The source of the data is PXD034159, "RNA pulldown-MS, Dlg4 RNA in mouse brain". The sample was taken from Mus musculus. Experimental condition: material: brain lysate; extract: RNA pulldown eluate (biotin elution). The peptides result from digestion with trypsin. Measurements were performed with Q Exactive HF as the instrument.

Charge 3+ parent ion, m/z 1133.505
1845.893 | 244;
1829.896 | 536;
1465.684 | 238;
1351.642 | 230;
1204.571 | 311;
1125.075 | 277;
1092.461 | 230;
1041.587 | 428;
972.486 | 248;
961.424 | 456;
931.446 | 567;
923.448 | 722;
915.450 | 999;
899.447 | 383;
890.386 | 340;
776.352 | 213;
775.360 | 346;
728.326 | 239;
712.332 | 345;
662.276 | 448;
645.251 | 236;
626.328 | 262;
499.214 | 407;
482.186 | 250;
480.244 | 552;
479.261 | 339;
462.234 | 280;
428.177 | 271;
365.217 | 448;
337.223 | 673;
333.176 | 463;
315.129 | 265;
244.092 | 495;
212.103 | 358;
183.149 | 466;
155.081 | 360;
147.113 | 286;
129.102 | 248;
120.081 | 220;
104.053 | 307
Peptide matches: {"NPTDAYLDAM(+15.99)M(+15.99)NEAPGPINFTMFLTMFGEK": "98%"}
Molecular formula: C150H224N34O48S4; Monoisotopic mass: 3397.5015 Da; Intensity explained: 70%; Cleavages seen: 16 of 29; Protein match: Myosin regulatory light chain 12B (Myl12b, Q3THE2); Measured neutral mass: 3397.493 Da
Labelled peaks:
* 147.113 = y1
* 333.176 = y3
* 480.244 = y4
* 712.332 = y6
* 972.486 = y8
* 1204.571 = y10
* 1351.642 = y11
* 1465.684 = y12
* 1829.896 = y16
* 915.450 = y16++
* 212.103 = b2
* 428.177 = b4
* 499.214 = b5
* 662.276 = b6
* 775.360 = b7
* 890.386 = b8
* 961.424 = b9
* 129.102 = y1-H2O
* 462.234 = y4-H2O
* 482.186 = b5-NH3
* 645.251 = b6-NH3
* 155.081 = int PG
* 244.092 = int NE
* 315.129 = int NEA
* 365.217 = int PGPI
* 479.261 = int PGPIN
* 626.328 = int PGPINF
* 104.053 = M immonium
* 120.081 = F immonium